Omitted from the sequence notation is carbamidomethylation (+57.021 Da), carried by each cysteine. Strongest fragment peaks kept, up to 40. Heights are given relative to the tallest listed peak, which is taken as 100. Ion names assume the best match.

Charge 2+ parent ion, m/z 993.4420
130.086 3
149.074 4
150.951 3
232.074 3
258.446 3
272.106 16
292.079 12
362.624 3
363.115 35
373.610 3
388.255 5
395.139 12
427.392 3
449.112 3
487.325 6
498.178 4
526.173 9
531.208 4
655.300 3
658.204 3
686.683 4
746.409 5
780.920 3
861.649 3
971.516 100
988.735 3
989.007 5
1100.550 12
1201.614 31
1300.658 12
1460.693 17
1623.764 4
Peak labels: 388.255 [y4], 487.325 [y5], 746.409 [y8], 971.516 [y11], 1100.550 [y12], 1201.614 [y13], 1300.658 [y14], 1460.693 [y15], 1623.764 [y16], 292.079 [b2], 363.115 [b3], 526.173 [b4], 130.086 [y1-17], 232.074 [internal-CA], 395.139 [internal-CAY]
Interpretation: MCAYCVTEPGAGSDVAGIK
Assignment confidence: confident, 99%
Mods: only the fixed ones
Molecular formula: C82H132N22O29S3
Bond coverage: 10 of 18
Taxon: Homo sapiens
Order taken from the database: M1-C2, P9-A11, G12-D14, A16-K19

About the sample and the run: The sample originates from Homo sapiens. Recorded for this sample: method: Q Exactive, LC-MS/MS. The technique used to fragment the peptides was HCD.